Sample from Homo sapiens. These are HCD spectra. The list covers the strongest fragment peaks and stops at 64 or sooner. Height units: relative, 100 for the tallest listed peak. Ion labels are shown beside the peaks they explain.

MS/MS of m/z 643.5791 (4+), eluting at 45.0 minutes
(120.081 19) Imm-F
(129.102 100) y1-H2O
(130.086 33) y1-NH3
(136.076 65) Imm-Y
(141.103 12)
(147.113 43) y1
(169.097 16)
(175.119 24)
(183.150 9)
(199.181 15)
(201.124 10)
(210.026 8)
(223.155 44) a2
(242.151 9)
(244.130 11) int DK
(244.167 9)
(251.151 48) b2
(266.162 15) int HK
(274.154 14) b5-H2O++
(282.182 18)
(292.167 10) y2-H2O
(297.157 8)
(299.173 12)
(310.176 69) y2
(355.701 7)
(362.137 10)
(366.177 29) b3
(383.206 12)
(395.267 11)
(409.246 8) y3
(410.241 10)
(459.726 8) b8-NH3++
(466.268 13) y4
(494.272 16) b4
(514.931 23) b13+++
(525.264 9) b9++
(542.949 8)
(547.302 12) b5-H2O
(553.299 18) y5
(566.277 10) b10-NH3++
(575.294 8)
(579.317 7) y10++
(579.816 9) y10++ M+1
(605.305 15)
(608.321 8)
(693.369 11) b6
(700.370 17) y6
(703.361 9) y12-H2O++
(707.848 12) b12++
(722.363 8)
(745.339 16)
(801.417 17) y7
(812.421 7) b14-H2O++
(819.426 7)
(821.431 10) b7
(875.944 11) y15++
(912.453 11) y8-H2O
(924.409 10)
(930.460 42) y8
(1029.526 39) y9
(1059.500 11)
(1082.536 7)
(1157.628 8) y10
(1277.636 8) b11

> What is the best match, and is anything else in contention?
HLDKAQQNNVEHKVETFSGVYK
Reliability: 99%

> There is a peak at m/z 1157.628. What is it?
Identity of m/z 1157.628: y10 - the last 10 residues (KVETFSGVYK), charge 1+.

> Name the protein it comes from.
Small ribosomal subunit protein eS7 (RPS7, P62081), residues 157 to 178.

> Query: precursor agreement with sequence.
Since the calculated m/z is 643.5792, the error works out to -0.2 ppm.

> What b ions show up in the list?
b2, b3, b4, b6, b7, b9, b11, b12 and b13.